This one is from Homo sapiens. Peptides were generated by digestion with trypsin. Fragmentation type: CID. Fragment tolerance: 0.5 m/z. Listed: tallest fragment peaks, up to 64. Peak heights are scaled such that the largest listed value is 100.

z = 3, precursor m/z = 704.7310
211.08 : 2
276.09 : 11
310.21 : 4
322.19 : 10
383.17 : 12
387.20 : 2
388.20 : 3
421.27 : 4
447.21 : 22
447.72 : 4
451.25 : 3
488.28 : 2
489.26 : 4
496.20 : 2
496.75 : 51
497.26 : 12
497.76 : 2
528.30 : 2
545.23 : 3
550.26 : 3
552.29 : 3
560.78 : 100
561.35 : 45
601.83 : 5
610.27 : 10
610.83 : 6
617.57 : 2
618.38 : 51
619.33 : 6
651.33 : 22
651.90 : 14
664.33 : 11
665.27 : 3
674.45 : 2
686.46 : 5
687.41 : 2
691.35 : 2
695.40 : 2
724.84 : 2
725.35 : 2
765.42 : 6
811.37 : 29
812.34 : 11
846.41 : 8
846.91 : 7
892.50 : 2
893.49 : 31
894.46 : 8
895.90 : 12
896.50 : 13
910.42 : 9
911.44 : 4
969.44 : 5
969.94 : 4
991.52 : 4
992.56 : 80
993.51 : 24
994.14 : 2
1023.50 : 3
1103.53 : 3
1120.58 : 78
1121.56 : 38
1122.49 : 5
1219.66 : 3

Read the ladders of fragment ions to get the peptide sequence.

Precursor neutral mass is 2111.171 Da (m/z 704.7310, charge state 3+).

y ladder, starting at 19.018 for water plus a proton, read from the C-terminus:
y2 322.19: +303.17 = a gap (could be F + R, or M(+15.99) + R, in either order)
y3 421.27: +99.08 = V
y4 550.26: +128.99 = E
y5 664.33: +114.07 = N
y6 811.37: +147.04 = F
y7 910.42: +99.05 = V
y8 1023.50: +113.08 = L/I
y9 1120.58: +97.08 = P
y10 1219.66: +99.08 = V
Mass difference, last y ion to MH+: 892.52 = a gap (could be K(+304.21) + R, after taking off the terminal +304.21, in either order)

For the b series, read from the N-terminus and start from a proton (1.007):
b2 489.26: +488.25 = a gap (could be A + L/I, or P + S, after taking off the terminal +304.21, in either order)
b3 618.38: +129.12 = E
b4 765.42: +147.04 = F
b5 893.49: +128.07 = Q
b6 992.56: +99.07 = V

These singly charged ions give only part of the sequence: {488.25}EFQVPLVFNEV{303.17}. Mass does not tell L from I, so L stands for either.

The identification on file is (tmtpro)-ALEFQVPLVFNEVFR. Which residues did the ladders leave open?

Gap 488.25 -> (tmtpro)-AL (488.328)
Gap 303.17 -> FR (303.170)
Peptide mass: 2111.174 Da (calculated).

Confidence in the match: high
Assignments: 276.09 is y4^2 | 322.19 is y2 | 383.17 is b4^2 | 421.27 is y3 | 489.26 is b2 | 496.75 is b6^2 | 545.23 is b7^2 | 550.26 is y4 | 560.78 is y9^2 | 610.27 is y10^2 | 618.38 is b3 | 619.33 is b3 isotope | 651.33 is b9^2 | 664.33 is y5 | 665.27 is y5 isotope | 674.45 is y11^2 | 724.84 is b10^2 | 765.42 is b4 | 811.37 is y6 | 846.41 is b12^2 | 892.50 is y7-18 | 893.49 is b5 | 894.46 is b5 isotope | 896.50 is b13^2 | 910.42 is y7 | 911.44 is y7 isotope | 969.44 is b14^2 | 992.56 is b6 | 993.51 is b6 isotope | 1023.50 is y8 | 1103.53 is y9-17 | 1120.58 is y9 | 1121.56 is y9 isotope | 1219.66 is y10